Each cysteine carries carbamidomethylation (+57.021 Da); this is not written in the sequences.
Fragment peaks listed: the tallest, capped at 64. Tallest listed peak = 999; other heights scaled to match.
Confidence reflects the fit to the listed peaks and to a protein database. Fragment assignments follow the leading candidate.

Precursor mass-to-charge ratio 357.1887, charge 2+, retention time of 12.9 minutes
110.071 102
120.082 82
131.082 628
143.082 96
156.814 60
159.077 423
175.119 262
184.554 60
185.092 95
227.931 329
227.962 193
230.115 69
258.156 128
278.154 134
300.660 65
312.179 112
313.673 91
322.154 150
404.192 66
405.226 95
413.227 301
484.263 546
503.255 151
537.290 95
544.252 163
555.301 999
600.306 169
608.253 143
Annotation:
- 110.071: immonium H
- 131.082: a2
- 143.082: int AA
- 159.077: b2
- 175.119: y1
- 230.115: b3
- 278.154: y5²⁺
- 312.179: y2
- 313.673: y6²⁺
- 413.227: y3
- 484.263: y4
- 537.290: y5-H2O
- 555.301: y5
Leading candidate: SAAATHR
Probability: 0.99
Other contenders: none in contention
Molecular formula: C28H48N12O10; Theoretical neutral mass: 712.3616 Da; Mass error: +1.7 ppm

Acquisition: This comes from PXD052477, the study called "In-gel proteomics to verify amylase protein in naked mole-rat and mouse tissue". The study covers Mus musculus and Heterocephalus glaber. The study asks how naked mole-rat hearts handle glycogen under anoxia and whether amylase protein is present in naked mole-rat and mouse organs. Heart, liver and brain homogenates from both species were separated by SDS-PAGE, and bands in the expected amylase size ranges were excised and analysed by proteomics to verify amylase. Sample details: extract: in-gel tryptic digest. Enzyme: trypsin. Spectra were recorded on Orbitrap Exploris 480 using HCD fragmentation.